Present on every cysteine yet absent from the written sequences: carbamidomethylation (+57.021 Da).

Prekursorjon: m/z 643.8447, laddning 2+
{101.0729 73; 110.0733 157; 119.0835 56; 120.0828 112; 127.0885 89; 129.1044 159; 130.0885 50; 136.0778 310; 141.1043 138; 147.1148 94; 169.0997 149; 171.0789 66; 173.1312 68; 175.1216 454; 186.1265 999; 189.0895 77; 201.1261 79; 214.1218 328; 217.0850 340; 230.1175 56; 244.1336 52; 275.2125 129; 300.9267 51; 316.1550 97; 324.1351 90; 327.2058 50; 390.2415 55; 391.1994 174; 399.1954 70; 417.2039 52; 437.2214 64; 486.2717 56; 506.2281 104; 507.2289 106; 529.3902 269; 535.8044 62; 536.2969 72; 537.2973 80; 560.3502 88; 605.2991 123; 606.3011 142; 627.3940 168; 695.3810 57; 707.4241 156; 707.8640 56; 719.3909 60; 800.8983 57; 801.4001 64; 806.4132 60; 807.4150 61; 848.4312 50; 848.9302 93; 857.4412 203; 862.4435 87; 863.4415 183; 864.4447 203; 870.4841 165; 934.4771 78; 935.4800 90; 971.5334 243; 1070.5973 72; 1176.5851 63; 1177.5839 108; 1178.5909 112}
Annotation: [(120.0828, "imm(F)"), (129.1044, "y1-H2O"), (130.0885, "y1-NH3"), (136.0778, "imm(Y)"), (147.1148, "y1"), (189.0895, "a2"), (217.0850, "b2"), (275.2125, "y2"), (316.1550, "b3"), (390.2415, "y3"), (399.1954, "b4-H2O"), (417.2039, "b4"), (486.2717, "y8++"), (535.8044, "y9++"), (560.3502, "y5"), (707.4241, "y6"), (870.4841, "y7"), (971.5334, "y8"), (1070.5973, "y9")]
Plausible peptides:
#1 TDVTYFGIDKK: firm, 99%
Chemical formula: C59H91N13O19; Calculated mass: 1285.6554 Da; Mass error: +15.1 ppm; Matched intensity: 29%; Protein: Putative hemin transport system permease protein HrtB (BTBSAS_10223, A0A1D2KZ04); Residues: 105-115; Organism: Brochothrix thermosphacta; Order not shown by the fragments: T1-D2, G7-I8

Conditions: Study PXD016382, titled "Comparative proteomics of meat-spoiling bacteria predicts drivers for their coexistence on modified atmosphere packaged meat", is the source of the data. Sample conditions: material: bacterial cells; medium: meat simulation medium; time: exponential growth phase. Digestion of the proteins employed trypsin. Fragment spectra were generated by HCD and measured on Q Exactive HF-X.